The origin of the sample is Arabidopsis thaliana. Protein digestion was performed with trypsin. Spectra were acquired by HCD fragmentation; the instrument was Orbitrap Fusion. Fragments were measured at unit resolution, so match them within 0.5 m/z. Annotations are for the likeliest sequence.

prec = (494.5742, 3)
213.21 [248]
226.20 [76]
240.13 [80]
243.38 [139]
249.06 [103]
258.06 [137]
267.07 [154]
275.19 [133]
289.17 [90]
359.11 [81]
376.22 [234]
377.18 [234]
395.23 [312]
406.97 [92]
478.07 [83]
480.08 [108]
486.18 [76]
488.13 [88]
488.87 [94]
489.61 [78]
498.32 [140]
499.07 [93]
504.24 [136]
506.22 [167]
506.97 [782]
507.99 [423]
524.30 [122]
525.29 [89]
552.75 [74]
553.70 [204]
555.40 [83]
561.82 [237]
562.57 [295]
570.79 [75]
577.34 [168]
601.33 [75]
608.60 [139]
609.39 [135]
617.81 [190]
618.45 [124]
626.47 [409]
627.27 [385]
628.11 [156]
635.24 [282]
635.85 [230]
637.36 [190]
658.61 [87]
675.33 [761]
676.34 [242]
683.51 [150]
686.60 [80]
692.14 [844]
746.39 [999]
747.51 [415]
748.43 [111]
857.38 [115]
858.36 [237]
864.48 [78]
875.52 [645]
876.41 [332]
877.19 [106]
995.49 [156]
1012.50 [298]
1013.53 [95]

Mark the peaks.
746.39 [y7] | 692.14 [y12^2] | 506.97 [y9^2] | 675.33 [y6] | 875.52 [y8] | 747.51 [y7 M+1] | 626.47 [y11-H2O^2] | 876.41 [y8 M+1] | 395.23 [b7-H2O^2] | 1012.50 [y9] | 635.24 [y11^2] | 213.21 [b2] | 676.34 [y6 M+1] | 858.36 [y8-NH3] | 376.22 [y3] | 553.70 [b10^2] | 995.49 [y9-NH3] | 504.24 [y4] | 618.45 [y5] | 1013.53 [y9 M+1] | 488.87 [precursor-H2O^3] | 289.17 [y2] | 489.61 [b9^2] | 864.48 [b8] | 486.18 [y4-H2O] | 570.79 [y10^2] | 601.33 [y5-NH3]

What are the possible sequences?
1) VLEQHEAGNQSNR | 99%

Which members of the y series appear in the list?
y2, y3, y4, y5, y6, y7, y8, y9, y10, y11 and y12.

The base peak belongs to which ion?
The m/z 746.39 peak is y7, meaning the last 7 residues (AGNQSNR), charge 1+.

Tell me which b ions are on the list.
b2, b8, b9 and b10.